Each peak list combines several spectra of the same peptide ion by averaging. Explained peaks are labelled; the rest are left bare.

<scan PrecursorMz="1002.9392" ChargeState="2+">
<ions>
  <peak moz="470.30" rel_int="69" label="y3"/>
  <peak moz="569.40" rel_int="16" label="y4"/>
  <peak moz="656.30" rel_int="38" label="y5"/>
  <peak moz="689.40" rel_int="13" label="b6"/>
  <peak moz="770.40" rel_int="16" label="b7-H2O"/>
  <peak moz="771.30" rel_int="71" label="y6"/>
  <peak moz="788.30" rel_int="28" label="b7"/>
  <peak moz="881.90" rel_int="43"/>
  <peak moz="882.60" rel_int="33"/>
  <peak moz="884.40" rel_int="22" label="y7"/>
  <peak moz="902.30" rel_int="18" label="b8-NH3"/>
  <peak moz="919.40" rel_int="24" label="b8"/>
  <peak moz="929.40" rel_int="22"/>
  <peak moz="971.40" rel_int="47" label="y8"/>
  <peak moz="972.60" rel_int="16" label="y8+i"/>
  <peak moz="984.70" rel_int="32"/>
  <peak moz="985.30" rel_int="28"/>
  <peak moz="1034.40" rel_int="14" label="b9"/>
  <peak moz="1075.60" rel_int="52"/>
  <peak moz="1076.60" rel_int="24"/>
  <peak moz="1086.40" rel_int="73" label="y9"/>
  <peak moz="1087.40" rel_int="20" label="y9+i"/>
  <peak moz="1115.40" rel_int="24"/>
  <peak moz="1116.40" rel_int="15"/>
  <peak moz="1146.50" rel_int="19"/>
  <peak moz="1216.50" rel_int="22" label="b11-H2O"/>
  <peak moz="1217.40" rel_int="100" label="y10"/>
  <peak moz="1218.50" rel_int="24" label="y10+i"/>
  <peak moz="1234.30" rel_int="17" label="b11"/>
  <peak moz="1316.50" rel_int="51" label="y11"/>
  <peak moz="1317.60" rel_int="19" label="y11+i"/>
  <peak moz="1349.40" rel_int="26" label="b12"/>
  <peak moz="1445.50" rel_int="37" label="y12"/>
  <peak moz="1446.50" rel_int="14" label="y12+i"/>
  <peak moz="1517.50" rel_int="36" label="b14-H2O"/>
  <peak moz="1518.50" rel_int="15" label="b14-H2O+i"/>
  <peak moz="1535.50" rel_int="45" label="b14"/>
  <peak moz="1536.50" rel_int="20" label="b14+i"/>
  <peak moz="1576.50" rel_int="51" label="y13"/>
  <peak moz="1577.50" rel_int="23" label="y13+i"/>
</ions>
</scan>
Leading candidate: SQNVMEVMDSLDSVC[Carbamidomethyl]YK
Match confidence: 0.99
PTMs: carbamidomethylation on C15
Chemical formula: C82H133N21O31S3
Theoretical neutral mass: 2003.8638 Da
Cleavages seen: 11 of 16

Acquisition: organism=Rattus norvegicus. Fragment ions were generated by CID. Fragment m/z values are accurate only to about 0.5.